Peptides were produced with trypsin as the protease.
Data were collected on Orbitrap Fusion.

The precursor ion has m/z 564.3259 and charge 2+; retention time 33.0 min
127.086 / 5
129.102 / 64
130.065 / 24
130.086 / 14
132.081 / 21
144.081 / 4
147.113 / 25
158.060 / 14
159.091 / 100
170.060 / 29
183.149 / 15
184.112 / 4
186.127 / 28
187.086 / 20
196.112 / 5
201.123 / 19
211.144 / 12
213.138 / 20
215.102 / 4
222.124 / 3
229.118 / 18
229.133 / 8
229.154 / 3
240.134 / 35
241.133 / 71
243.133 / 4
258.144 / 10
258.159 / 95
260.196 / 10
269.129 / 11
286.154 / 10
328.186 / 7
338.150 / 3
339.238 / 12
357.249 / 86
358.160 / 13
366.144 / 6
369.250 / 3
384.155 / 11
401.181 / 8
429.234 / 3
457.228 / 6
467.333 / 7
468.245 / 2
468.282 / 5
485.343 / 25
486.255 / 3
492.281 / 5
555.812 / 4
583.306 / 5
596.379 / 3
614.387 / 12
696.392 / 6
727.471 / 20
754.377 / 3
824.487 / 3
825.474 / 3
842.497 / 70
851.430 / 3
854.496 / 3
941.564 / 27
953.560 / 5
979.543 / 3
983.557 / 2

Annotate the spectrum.
147.113,y1 +K
260.196,y2 +L
357.249,y3 +P
485.343,y4 +K
614.387,y5 +E
727.471,y6 +L
842.497,y7 +D
941.564,y8 +V
286.154,b2 +WV
401.181,b3 +D
129.102,y1-H2O
130.086,y1-NH3
339.238,y3-H2O
467.333,y4-H2O
596.379,y5-H2O
824.487,y7-H2O
825.474,y7-NH3
754.377,b6-NH3
851.430,b7-NH3
258.159,a2
555.812,parent-NH3²⁺
183.149,PL-CO internal
201.123,DL-CO internal
211.144,PL internal
215.102,VD internal
229.118,DL internal
240.134,EK-H2O internal
243.133,LE internal
258.144,EK internal
328.186,VDL internal
358.160,DLE internal
457.228,VDLE internal
468.282,LEKP internal
486.255,DLEK internal
159.091,immonium W

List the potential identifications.
- WVDLEKPLK: confident, 99%

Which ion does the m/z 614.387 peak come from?
Ion y5 is the peak at m/z 614.387: the last 5 residues (EKPLK), charge 1+.

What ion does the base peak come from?
m/z: 159.091 | Ion: immonium W | Description: the immonium ion of tryptophan

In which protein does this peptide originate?
Tyrosine-protein phosphatase non-receptor type 21 (PTPN21, Q16825), residues 77 to 85.